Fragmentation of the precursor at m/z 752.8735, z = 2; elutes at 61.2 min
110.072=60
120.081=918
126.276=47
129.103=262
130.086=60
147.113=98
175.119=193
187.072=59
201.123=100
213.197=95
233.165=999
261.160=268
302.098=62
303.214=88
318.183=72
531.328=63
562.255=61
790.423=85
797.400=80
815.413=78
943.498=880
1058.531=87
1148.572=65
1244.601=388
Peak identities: imm(F) = 120.081 | y1-H2O = 129.103 | y1-NH3 = 130.086 | y1 = 147.113 | internal GE = 187.072 | a2 = 233.165 | b2 = 261.160 | internal GED = 302.098 | b3 = 318.183 | y4 = 531.328 | b5 = 562.255 | internal PWERLD = 797.400 | y7 = 943.498 | y8 = 1058.531 | y10 = 1244.601
Best match: FLGEDPWERLDK
Estimated confidence: 99%
PTMs: none
Molecular formula: C69H101N17O21
Monoisotopic mass: 1503.7358 Da
Mass error: -2.2 ppm
Cleavages seen: 6 of 11
Observed mass: 1503.732 Da
Residues the ladder does not order: F1-L2, P6-E8, R9-D11

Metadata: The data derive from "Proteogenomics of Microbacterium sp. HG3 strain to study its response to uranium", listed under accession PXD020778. This sample is of Microbacterium sp. origin. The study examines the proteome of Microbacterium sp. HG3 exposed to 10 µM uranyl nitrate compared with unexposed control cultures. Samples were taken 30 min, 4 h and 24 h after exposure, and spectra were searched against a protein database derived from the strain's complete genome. The sample: strain: HG3. Digestion was done with trypsin. MS/MS acquired on Q Exactive HF.